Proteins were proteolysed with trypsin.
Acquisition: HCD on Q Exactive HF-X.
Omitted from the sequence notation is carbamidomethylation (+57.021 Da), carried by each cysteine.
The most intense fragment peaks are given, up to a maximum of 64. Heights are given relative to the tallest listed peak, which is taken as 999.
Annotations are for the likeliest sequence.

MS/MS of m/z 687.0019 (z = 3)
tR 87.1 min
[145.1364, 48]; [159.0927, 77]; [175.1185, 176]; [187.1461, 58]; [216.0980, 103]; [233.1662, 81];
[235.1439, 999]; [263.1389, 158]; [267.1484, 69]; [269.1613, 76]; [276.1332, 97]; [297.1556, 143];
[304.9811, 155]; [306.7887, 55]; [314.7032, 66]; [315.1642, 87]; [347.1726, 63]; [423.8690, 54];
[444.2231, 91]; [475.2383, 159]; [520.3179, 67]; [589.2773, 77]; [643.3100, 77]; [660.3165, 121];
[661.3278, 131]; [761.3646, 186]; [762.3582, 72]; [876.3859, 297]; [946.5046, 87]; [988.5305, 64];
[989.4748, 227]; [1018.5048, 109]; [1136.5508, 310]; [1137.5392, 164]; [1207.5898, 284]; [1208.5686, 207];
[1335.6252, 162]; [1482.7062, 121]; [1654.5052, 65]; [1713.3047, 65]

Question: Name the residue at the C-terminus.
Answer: Arginine, i.e. R.

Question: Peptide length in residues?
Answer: It contains 18 residues.

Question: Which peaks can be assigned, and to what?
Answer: 235.14 a2; 1136.55 y9; 876.39 y7; 1207.59 y10; 989.47 y8; 761.36 y6; 175.12 y1; 1335.63 y11; 475.24 y3; 263.14 b2; 1482.71 y12; 660.32 y5; 216.10 int(GGT); 276.13 int(FQ); 315.16 int(VGGT); 589.28 y4

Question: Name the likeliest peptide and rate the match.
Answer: YVGGTVFQAFLDTANYHR - high, 90%

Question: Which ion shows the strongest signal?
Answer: It is a2 at m/z 235.1439: the first 2 residues (YV), charge 1+, minus CO.

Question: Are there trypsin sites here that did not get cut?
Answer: None present.

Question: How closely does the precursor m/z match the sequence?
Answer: We calculate m/z 687.0059, so the error is -5.8 ppm.

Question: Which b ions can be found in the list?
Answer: b2.